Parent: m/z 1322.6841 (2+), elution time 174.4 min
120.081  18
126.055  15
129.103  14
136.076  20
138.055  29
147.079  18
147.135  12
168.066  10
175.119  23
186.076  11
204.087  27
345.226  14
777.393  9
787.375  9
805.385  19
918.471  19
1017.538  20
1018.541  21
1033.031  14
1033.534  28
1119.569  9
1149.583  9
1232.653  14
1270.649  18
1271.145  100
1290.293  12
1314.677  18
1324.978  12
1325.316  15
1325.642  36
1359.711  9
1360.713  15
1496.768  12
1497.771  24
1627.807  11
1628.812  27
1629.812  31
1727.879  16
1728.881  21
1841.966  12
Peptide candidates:
#1 (pyro)-QAGLIDSHLVMHQLTC(cam)NGVLEGIR (90%)
Molecular formula: C113H186N34O35S2
Calculated mass: 2643.3261 Da
Matched intensity: 20%
Backbone bonds with an ion: 7 of 23
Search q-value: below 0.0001
Precursor neutral mass: 2643.354 Da
Marked peaks: 175.119 y1; 345.226 y3; 777.393 a8; 787.375 b8-18; 805.385 b8; 918.471 b9; 1017.538 b10; 1018.541 b10 13C; 1359.711 y12; 1496.768 y13

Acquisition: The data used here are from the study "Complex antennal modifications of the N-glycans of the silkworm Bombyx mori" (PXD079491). Species: Bombyx mori. Conditions of this sample: extract: HILIC glycopeptide enrichment, trypsin in-solution digest. Digested with trypsin. The instrument was Q Exactive HF, and the fragmentation method was HCD.